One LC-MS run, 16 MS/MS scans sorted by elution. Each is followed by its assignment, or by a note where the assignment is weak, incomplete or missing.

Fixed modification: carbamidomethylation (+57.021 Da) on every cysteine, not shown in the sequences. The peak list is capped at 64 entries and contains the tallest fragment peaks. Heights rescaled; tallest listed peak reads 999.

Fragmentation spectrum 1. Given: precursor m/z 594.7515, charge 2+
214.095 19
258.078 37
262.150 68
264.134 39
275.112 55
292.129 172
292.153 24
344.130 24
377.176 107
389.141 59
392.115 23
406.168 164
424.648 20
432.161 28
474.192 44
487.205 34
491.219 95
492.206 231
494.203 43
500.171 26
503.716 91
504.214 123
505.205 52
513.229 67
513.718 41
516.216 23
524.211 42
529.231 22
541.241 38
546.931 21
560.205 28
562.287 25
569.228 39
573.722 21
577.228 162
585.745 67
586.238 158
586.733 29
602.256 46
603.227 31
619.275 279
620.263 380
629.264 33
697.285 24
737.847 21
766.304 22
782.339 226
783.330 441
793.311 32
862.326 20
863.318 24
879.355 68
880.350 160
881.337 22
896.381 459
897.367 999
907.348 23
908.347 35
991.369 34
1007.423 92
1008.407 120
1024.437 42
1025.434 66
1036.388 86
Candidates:
1. YQNYQN(+0.98)DSR (confidence 80%)
2. YQNYQ(+0.98)NDSR (confidence 20%)
These differ only in where the modification sits.
Precursor neutral mass: 1187.488 Da
Identified fragments (first sequence): 262.15 (y2 +SR), 377.18 (y3 +D), 492.21 (y4 +N(+0.98)), 620.26 (y5 +Q), 783.33 (y6 +Y), 897.37 (y7 +N), 1025.43 (y8 +Q), 292.13 (b2 +YQ), 406.17 (b3 +N), 569.23 (b4 +Y), 697.29 (b5 +Q), 474.19 (y4-H2O), 602.26 (y5-H2O), 603.23 (y5-NH3), 766.30 (y6-NH3), 879.36 (y7-H2O), 880.35 (y7-NH3), 1007.42 (y8-H2O), 1008.41 (y8-NH3), 504.21 (y8-H2O^2+), 389.14 (b3-NH3), 264.13 (a2), 541.24 (a4), 585.75 (p-H2O^2+), 586.24 (p-NH3^2+)

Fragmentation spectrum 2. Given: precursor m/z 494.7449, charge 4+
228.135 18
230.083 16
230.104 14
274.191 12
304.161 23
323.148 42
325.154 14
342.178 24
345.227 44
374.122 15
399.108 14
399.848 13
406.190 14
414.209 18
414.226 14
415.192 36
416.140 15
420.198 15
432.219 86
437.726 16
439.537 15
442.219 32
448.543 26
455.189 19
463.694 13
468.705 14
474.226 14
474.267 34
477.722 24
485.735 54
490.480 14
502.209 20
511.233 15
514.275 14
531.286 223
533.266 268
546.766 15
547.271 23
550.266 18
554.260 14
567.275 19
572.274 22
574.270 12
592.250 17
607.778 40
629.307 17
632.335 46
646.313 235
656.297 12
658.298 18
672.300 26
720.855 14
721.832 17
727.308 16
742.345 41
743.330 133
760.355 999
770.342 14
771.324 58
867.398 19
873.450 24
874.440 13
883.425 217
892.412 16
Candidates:
1. AHNPN(+0.98)GHLKEDEVTQER via the M+1 peak (confidence 75%)
2. AHNPNGHLKEDEVTQER via the M+2 peak (confidence 10%)
The 1 Da shift has two readings: isotope or deamidation.
Precursor neutral mass: 1974.950 Da (M+1 peak)
Identified fragments (first sequence): 304.16 (y2 +ER), 432.22 (y3 +Q), 533.27 (y4 +T), 632.34 (y5 +V), 567.28 (y9^2+), 720.86 (y12^2+ +GHL), 323.15 (b3 +AHN), 420.20 (b4 +P), 592.25 (b6 +N(+0.98)G), 550.27 (b10^2+), 607.78 (b11^2+ +D), 672.30 (b12^2+ +E), 721.83 (b13^2+ +V), 414.21 (y3-H2O), 415.19 (y3-NH3), 502.21 (int KEDE)

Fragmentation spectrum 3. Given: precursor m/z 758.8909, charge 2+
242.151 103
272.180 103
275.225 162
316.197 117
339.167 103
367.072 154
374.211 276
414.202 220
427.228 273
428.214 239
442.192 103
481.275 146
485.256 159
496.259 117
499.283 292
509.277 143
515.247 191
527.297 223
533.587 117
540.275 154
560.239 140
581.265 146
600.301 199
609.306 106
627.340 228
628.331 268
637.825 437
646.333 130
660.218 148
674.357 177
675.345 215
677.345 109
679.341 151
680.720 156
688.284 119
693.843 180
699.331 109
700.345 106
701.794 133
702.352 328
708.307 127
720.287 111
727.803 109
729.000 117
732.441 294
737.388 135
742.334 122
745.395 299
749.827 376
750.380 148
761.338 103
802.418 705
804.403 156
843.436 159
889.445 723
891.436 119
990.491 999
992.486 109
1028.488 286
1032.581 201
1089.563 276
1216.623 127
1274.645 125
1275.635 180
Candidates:
1. IQGQ(+0.98)VTSGANSVAQR (confidence 35%)
2. IQ(+0.98)GQVTSGANSVAQR (confidence 35%)
3. IQGQVTSGANSVAQR via the M+1 peak (confidence 25%)
Precursor neutral mass: 1515.767 Da
Identified fragments (first sequence): 374.21 (y3 +AQR), 674.36 (y6 +NSV), 745.40 (y7 +A), 802.42 (y8 +G), 889.45 (y9 +S), 990.49 (y10 +T), 1089.56 (y11 +V), 1275.64 (y13 +GQ(+0.98)), 702.35 (y14^2+ +Q), 242.15 (b2 +IQ), 428.21 (b4 +GQ(+0.98)), 628.33 (b6 +VT), 843.44 (b9 +SGA), 693.84 (y14-NH3^2+), 509.28 (b5-H2O), 750.38 (p-NH3^2+), 414.20 (int QGQ(+0.98)V)

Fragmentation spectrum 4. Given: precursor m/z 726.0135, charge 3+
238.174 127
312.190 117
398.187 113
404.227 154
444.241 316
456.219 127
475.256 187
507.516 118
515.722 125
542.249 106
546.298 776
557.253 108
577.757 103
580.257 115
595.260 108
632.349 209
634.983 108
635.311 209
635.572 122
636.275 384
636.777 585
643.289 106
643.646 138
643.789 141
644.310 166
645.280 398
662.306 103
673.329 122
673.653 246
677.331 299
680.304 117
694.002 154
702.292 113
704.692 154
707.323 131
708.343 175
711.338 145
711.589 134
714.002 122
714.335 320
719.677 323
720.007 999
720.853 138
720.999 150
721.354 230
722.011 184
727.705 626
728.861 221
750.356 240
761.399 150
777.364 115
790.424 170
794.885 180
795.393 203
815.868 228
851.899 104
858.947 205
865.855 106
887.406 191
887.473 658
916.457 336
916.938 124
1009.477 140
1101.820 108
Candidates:
1. GTDANKGDKEGN(+0.98)TPLMAAASAR (confidence 60%)
2. GTDAN(+0.98)KGDKEGNTPLMAAASAR (confidence 30%)
These differ only in where the modification sits.
Precursor neutral mass: 2175.019 Da
Identified fragments (first sequence): 404.23 (y4), 475.26 (y5 +A), 546.30 (y6 +A), 677.33 (y7 +M), 790.42 (y8 +L), 887.47 (y9 +P), 444.24 (y9^2+), 795.39 (y16^2+), 916.46 (y18^2+ +NK), 634.98 (y19^3+ +A), 1009.48 (y20^2+ +D), 644.31 (b7), 887.41 (b9 +DK), 645.28 (b13^2+), 750.36 (b15^2+ +PL), 815.87 (b16^2+ +M), 636.28 (b13-H2O^2+), 636.78 (b13-NH3^2+), 720.01 (p-H2O^3+), 312.19 (int TPL)

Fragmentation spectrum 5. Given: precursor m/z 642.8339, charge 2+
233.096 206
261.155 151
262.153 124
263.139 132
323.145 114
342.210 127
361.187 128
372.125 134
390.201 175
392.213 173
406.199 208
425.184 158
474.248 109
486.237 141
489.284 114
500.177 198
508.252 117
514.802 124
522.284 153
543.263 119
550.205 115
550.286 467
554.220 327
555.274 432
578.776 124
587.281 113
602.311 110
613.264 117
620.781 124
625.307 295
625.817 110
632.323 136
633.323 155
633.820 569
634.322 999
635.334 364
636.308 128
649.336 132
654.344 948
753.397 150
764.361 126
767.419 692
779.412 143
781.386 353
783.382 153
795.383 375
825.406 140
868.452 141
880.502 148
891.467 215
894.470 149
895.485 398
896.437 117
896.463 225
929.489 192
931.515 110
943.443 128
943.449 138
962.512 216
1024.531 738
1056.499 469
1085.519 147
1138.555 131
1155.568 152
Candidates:
1. KVNFYEIENK via the M+1 peak (confidence 99%)
Calculated monoisotopic mass: 1282.6558 Da
Precursor neutral mass: 1283.653 Da (M+1 peak)
Identified fragments: 261.16 (y2 +NK), 390.20 (y3 +E), 632.32 (y5 +EI), 795.38 (y6 +Y), 1056.50 (y8 +NF), 1155.57 (y9 +V), 342.21 (b3 +KVN), 489.28 (b4 +F), 781.39 (b6 +YE), 894.47 (b7 +I), 764.36 (b6-NH3), 633.32 (p-H2O^2+), 633.82 (p-NH3^2+), 361.19 (int VNF), 406.20 (int YEI), 425.18 (int NFY), 554.22 (int NFYE), 634.32 (p-NH3^2+ M+1)

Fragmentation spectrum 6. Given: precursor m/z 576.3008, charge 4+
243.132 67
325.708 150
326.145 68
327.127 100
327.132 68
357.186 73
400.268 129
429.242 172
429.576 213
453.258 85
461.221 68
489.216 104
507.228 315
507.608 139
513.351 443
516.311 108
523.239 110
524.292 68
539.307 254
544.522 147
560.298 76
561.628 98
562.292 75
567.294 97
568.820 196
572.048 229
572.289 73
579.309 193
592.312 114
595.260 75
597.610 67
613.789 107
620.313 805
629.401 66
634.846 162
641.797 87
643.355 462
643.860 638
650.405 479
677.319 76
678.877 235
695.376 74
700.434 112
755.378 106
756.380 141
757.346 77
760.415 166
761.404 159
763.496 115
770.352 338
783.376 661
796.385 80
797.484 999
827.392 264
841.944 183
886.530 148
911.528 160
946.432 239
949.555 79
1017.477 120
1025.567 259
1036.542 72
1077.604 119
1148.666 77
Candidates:
1. (+26.02)-HGQSAIYYAHAGAGELHLRPK (confidence 45%)
2. other (confidence 55%)
Precursor neutral mass: 2301.174 Da
Identified fragments: 400.27 (y3 +RPK), 513.35 (y4 +L), 650.41 (y5 +H), 325.71 (y5^2+), 763.50 (y6 +L), 949.56 (y8 +GE), 1077.60 (y10 +GA), 539.31 (y10^2+), 1148.67 (y11 +A), 643.36 (y12^2+ +H), 429.24 (y12^3+), 678.88 (y13^2+ +A), 760.42 (y14^2+ +Y), 841.94 (y15^2+ +Y), 561.63 (y15^3+), 507.23 (b5), 620.31 (b6 +I), 783.38 (b7 +Y), 946.43 (b8 +Y), 1017.48 (b9 +A), 641.80 (b12^2+ +HAG), 677.32 (b13^2+ +A), 770.35 (b15^2+ +GE), 634.85 (y12-NH3^2+), 489.22 (b5-H2O), 755.38 (a7), 572.05 (p-NH3^4+), 243.13 (int EL), 327.13 (int YY), 429.58 (y12^3+ M+1), 643.86 (y12^2+ M+1)

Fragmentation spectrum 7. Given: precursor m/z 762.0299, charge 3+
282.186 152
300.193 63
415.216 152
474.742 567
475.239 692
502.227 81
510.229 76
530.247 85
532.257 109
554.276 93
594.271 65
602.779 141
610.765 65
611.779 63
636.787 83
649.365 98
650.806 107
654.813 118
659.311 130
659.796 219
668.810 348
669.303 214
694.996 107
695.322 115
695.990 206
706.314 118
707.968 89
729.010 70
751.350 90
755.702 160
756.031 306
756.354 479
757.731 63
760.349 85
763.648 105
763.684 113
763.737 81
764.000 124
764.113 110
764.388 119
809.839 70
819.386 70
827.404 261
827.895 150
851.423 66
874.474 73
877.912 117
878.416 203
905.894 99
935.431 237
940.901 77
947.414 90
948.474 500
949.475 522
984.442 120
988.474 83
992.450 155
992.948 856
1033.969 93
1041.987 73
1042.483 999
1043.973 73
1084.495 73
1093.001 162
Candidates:
1. VTVDDTNKN(+0.98)FSNPSDFNLQK (confidence 45%)
2. VTVDDTNKNFSN(+0.98)PSDFNLQK (confidence 30%)
3. VTVDDTN(+0.98)KNFSNPSDFNLQK (confidence 25%)
These differ only in where the modification sits.
Precursor neutral mass: 2283.068 Da
Identified fragments (first sequence): 649.37 (y5), 764.39 (y6 +D), 851.42 (y7 +S), 948.47 (y8 +P), 474.74 (y8^2+), 827.40 (y14^2+), 877.91 (y15^2+ +T), 935.43 (y16^2+ +D), 992.95 (y17^2+ +D), 1042.48 (y18^2+ +V), 695.32 (y18^3+), 1093.00 (y19^2+ +T), 300.19 (b3 +VTV), 415.22 (b4 +D), 530.25 (b5 +D), 988.47 (b9), 611.78 (b11^2+ +FS), 668.81 (b12^2+ +N), 984.44 (y17-NH3^2+), 1033.97 (y18-NH3^2+), 1084.50 (y19-NH3^2+), 282.19 (b3-H2O), 602.78 (b11-H2O^2+), 659.80 (b12-H2O^2+), 809.84 (b15-NH3^2+), 756.03 (p-H2O^3+), 756.35 (p-NH3^3+), 878.42 (y15^2+ M+1), 949.48 (y8 M+1)

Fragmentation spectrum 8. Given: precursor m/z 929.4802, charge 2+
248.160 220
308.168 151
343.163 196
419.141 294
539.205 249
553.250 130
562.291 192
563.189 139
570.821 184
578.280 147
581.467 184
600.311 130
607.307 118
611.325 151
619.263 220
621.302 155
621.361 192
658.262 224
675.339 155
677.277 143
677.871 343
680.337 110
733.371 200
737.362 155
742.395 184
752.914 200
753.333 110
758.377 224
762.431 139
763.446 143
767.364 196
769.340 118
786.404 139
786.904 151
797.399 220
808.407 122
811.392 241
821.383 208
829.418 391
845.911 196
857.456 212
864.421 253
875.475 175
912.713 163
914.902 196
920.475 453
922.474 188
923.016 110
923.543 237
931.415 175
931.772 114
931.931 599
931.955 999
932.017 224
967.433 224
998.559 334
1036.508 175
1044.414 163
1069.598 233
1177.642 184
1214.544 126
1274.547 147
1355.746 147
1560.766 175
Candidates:
1. SLSSEN(+0.98)GIAHVLNSSLTK (confidence 70%)
2. other (confidence 30%)
Precursor neutral mass: 1856.946 Da
Identified fragments: 248.16 (y2 +TK), 762.43 (y7), 998.56 (y9 +HV), 1069.60 (y10 +A), 677.87 (y13^2+ +N(+0.98)GI), 742.40 (y14^2+ +E), 829.42 (y16^2+ +SS), 619.26 (b6), 733.37 (y14-H2O^2+), 658.26 (b7-H2O), 797.40 (b16-NH3^2+), 920.48 (p-H2O^2+), 419.14 (int SSEN(+0.98))

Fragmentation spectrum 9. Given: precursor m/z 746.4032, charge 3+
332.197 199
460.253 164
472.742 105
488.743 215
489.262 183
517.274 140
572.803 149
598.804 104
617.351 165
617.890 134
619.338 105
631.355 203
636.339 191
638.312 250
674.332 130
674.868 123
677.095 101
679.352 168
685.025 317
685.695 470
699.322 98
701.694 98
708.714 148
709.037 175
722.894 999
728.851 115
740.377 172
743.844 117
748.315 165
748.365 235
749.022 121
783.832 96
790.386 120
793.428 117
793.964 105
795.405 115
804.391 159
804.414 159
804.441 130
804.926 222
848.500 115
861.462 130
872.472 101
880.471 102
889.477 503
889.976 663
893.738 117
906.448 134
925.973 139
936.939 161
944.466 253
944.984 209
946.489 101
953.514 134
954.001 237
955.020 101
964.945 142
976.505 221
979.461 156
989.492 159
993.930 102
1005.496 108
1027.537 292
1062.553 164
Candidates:
1. IAFQGLYPN(+0.98)KKPQLTFDQK (confidence 95%)
Calculated monoisotopic mass: 2236.1892 Da
Precursor neutral mass: 2236.188 Da
Identified fragments: 638.31 (y5), 976.51 (y8 +PQL), 722.89 (y12^2+), 804.41 (y13^2+ +Y), 889.48 (y15^2+ +GL), 953.51 (y16^2+ +Q), 685.03 (y17^3+ +F), 1062.55 (y18^2+ +A), 332.20 (b3 +IAF), 460.25 (b4 +Q), 517.27 (b5 +G), 793.43 (b7 +LY), 1005.50 (b9 +PN(+0.98)), 631.36 (b11^2+ +KK), 861.46 (y7-H2O), 795.41 (y13-H2O^2+), 880.47 (y15-H2O^2+), 944.98 (y16-NH3^2+), 872.47 (b8-H2O), 889.98 (y15^2+ M+1)

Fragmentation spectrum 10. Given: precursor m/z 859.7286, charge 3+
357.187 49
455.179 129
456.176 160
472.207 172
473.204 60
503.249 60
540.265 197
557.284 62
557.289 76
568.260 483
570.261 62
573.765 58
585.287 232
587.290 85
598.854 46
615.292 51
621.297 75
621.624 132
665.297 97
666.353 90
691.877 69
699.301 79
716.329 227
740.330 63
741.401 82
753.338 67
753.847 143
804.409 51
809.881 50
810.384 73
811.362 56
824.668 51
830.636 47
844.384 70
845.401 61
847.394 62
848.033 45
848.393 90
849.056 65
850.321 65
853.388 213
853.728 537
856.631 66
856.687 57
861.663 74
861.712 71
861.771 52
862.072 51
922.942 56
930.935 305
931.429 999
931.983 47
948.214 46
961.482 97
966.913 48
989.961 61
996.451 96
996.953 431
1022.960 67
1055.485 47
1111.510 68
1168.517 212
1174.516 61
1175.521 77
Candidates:
1. QLDDIMPANVNTEMSN(+0.98)HYNITR (confidence 40%)
2. QLDDIMPANVNTEMSNHYN(+0.98)ITR (confidence 25%)
3. QLDDIMPAN(+0.98)VNTEMSNHYNITR (confidence 10%)
4. other (confidence 25%)
These differ only in where the modification sits.
Precursor neutral mass: 2576.164 Da
Identified fragments (first sequence): 666.35 (y5), 503.25 (y8^2+ +SN(+0.98)H), 847.39 (y14^2+), 931.43 (y16^2+ +PA), 996.95 (y17^2+ +M), 1168.52 (y20^2+ +DDI), 472.21 (b4), 585.29 (b5 +I), 716.33 (b6 +M), 455.18 (b4-NH3), 568.26 (b5-NH3), 699.30 (b6-NH3), 557.29 (a5), 853.73 (p-H2O^3+)

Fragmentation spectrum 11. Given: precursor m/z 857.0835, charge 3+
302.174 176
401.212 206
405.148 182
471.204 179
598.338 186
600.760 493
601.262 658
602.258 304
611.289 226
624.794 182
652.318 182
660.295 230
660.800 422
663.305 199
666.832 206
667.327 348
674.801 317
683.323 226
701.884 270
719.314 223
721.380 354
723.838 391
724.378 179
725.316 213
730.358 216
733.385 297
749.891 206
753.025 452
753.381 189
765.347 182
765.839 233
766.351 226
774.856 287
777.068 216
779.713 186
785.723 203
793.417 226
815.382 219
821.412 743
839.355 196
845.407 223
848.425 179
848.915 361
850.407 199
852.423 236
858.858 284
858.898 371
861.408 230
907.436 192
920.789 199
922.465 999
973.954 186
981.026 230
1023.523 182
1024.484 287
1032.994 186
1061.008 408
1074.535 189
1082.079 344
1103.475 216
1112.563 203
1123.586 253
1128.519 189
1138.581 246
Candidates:
1. YEEFYKNEPFVTVTTTNINMK via the M+1 peak (confidence 55%)
2. other (confidence 45%)
Precursor neutral mass: 2568.229 Da (M+1 peak)
Identified fragments: 821.41 (y7), 922.47 (y8 +T), 733.39 (y13^2+), 1138.58 (y19^2+), 1103.48 (b8), 600.76 (b9^2+ +P), 723.84 (b11^2+ +FV), 724.38 (y13-H2O^2+), 765.35 (b12-H2O^2+), 765.84 (b12-NH3^2+), 815.38 (b13-NH3^2+), 601.26 (b9^2+ M+1)

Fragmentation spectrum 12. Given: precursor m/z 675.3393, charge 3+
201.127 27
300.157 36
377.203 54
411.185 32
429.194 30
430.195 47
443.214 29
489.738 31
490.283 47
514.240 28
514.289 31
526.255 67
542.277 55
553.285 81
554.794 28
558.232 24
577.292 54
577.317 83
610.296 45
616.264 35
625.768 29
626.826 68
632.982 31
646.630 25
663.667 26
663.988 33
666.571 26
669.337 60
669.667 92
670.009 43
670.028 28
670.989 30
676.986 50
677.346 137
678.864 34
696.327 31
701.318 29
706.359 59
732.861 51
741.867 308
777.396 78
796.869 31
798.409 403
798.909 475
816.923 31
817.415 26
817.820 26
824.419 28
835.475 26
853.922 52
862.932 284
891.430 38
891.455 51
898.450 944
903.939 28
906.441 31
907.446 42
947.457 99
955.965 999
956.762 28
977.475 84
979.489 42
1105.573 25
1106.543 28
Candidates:
1. IN(+0.98)AEIETFKAEAESLTEK (confidence 99%)
Calculated monoisotopic mass: 2022.9997 Da
Protein match: Histone H1-like protein Hc1 (BB050_03243, A0A1G5JY70)
Precursor neutral mass: 2022.996 Da
Identified fragments: 377.20 (y3 +TEK), 490.28 (y4 +L), 577.32 (y5 +S), 706.36 (y6 +E), 777.40 (y7 +A), 906.44 (y8 +E), 977.48 (y9 +A), 1105.57 (y10 +K), 553.29 (y10^2+), 626.83 (y11^2+ +F), 677.35 (y12^2+ +T), 741.87 (y13^2+ +E), 798.41 (y14^2+ +I), 862.93 (y15^2+ +E), 898.45 (y16^2+ +A), 955.97 (y17^2+ +N(+0.98)), 300.16 (b3 +IN(+0.98)A), 429.19 (b4 +E), 542.28 (b5 +I), 824.42 (b15^2+), 732.86 (y13-H2O^2+), 853.92 (y15-H2O^2+), 947.46 (y17-NH3^2+), 411.19 (b4-H2O), 201.13 (a2), 514.29 (a5), 669.34 (p-H2O^3+), 669.67 (p-NH3^3+), 443.21 (int AEIE), 798.91 (y14^2+ M+1)

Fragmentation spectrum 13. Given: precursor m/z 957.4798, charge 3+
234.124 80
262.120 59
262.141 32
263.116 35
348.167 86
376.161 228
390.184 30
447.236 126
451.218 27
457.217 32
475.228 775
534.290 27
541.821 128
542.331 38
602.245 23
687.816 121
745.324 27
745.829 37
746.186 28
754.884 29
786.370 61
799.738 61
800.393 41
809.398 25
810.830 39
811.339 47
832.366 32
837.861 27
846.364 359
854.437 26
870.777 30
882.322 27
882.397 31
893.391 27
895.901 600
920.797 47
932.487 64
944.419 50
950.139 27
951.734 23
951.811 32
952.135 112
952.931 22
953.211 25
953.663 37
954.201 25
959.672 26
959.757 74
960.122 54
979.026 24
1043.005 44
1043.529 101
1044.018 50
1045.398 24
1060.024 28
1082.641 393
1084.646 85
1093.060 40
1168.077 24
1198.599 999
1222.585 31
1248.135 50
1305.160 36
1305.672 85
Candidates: no reliable match
Precursor neutral mass: 2869.418 Da

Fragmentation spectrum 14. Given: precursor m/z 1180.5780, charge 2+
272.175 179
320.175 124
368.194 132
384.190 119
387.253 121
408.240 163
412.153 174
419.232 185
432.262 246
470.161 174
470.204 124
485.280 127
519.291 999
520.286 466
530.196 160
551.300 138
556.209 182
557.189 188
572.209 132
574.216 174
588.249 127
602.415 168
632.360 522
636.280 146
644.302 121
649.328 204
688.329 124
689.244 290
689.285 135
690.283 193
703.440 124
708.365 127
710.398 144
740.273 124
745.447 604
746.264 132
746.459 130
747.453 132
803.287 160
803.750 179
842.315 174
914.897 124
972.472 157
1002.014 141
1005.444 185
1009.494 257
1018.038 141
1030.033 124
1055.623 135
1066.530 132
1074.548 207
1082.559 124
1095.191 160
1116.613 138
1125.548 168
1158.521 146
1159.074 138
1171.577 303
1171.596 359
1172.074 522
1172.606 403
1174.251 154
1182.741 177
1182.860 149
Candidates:
1. GGGGNSGSN(+0.98)GGGPSLMDVILLSSLGR (confidence 65%)
2. other (confidence 35%)
Precursor neutral mass: 2359.141 Da
Identified fragments: 432.26 (y4), 519.29 (y5 +S), 632.36 (y6 +L), 745.45 (y7 +L), 1009.49 (y21^2+), 1066.53 (y22^2+ +N), 574.22 (b8), 689.24 (b9 +N(+0.98)), 746.26 (b10 +G), 803.29 (b11 +G), 412.15 (b6-H2O), 470.16 (b7-NH3), 556.21 (b8-H2O), 557.19 (b8-NH3), 1171.58 (p-H2O^2+), 1172.07 (p-NH3^2+)

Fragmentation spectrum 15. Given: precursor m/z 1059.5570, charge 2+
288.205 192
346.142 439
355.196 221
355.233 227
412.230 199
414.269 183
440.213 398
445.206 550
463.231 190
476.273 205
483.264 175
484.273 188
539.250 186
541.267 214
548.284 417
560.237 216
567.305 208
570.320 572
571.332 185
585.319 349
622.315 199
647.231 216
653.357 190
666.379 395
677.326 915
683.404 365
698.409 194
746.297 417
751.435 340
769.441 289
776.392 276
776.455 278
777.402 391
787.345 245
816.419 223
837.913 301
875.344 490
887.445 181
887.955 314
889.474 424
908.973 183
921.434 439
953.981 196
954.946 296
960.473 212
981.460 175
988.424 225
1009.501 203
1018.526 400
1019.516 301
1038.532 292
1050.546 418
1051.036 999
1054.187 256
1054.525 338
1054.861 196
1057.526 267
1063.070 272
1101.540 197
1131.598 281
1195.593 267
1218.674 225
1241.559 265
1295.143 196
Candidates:
1. QSQILLGN(+0.98)GSDEVLDLLFR (confidence 45%)
2. other (confidence 55%)
Precursor neutral mass: 2117.099 Da
Identified fragments: 776.46 (y6), 570.32 (b5), 683.40 (b6 +L), 440.21 (b4-NH3), 666.38 (b6-NH3), 1050.55 (p-H2O^2+), 1051.04 (p-NH3^2+)

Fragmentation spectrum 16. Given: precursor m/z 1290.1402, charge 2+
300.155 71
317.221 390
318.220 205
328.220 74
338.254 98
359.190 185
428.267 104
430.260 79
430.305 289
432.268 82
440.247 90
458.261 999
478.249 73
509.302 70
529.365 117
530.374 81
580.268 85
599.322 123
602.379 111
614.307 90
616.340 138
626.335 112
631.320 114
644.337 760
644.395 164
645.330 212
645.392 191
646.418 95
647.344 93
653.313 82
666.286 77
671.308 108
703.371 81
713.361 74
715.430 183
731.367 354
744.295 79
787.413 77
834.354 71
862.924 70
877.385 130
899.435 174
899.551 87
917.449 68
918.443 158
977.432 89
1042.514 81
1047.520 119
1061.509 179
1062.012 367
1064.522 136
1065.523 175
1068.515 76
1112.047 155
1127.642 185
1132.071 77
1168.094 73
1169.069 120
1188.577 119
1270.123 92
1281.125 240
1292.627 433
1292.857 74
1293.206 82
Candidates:
1. SSALVWSWFN(+0.98)GSEGGNALADVILGK (confidence 90%)
Calculated monoisotopic mass: 2578.2704 Da
Precursor neutral mass: 2578.266 Da
Identified fragments: 317.22 (y3 +LGK), 430.31 (y4 +I), 529.37 (y5 +V), 644.40 (y6 +D), 715.43 (y7 +A), 899.55 (y9 +AL), 1127.64 (y12 +GGN), 1061.51 (y20^2+), 359.19 (b4), 458.26 (b5 +V), 644.34 (b6 +W), 731.37 (b7 +S), 917.45 (b8 +W), 1064.52 (b9 +F), 440.25 (b5-H2O), 626.34 (b6-H2O), 713.36 (b7-H2O), 899.44 (b8-H2O), 616.34 (a6), 703.37 (a7), 1281.13 (p-H2O^2+), 300.16 (int LAD), 1062.01 (y20^2+ M+1), 1065.52 (b9 M+1)

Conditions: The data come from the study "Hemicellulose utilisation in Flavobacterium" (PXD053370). Sample species: Flavobacterium sp. F52. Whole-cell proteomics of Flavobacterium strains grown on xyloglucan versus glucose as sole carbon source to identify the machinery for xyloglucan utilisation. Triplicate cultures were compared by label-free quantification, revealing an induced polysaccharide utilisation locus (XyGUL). The sample: strain: DSM2064 (UW101); material: whole cells; medium: minimal A medium with xyloglucan. The proteins had been digested by trypsin. Instrument = Orbitrap Fusion.